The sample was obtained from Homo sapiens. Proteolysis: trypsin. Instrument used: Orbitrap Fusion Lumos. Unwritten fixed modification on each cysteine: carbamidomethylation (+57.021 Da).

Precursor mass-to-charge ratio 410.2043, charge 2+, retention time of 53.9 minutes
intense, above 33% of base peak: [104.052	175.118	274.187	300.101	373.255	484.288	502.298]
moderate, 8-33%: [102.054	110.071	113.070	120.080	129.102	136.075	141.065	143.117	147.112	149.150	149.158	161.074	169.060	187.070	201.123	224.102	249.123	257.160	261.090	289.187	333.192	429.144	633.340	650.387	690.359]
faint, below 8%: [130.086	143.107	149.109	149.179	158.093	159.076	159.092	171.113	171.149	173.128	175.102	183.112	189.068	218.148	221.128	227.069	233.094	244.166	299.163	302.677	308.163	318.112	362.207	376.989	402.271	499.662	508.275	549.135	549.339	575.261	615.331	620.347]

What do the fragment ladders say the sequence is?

Precursor neutral mass is 818.394 Da (m/z 410.2043, charge state 2+).

We read the y series from the C-terminus, starting from water plus a proton (19.018):
y1 175.118: +156.100 = R
y2 274.187: +99.069 = V
y3 373.255: +99.068 = V
y4 502.298: +129.043 = E
y5 633.340: +131.042 = M
y6 690.359: +57.019 = G
Gap from the last y ion to MH+: 129.04 = E

b series read N-terminus first; origin at a proton (1.007):
b? 187.070: +186.063 = a gap that may be W, or A + D, or E + G (this step gives no order)
b? 318.112: +131.042 = M

Calculated mass 818.396 Da; matched peptide EGMEVVR.

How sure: secure, 99%
Peak assignments: 175.118 y1 | 274.187 y2 | 373.255 y3 | 502.298 y4 | 633.340 y5 | 690.359 y6 | 187.070 b2 | 318.112 b3 | 158.093 y1-NH3 | 257.160 y2-NH3 | 484.288 y4-H2O | 615.331 y5-H2O | 169.060 b2-H2O | 300.101 b3-H2O | 429.144 b4-H2O | 102.054 a1 | 159.076 a2 | 161.074 GM-CO internal | 189.068 GM internal | 233.094 ME-CO internal | 261.090 ME internal | 104.052 imm M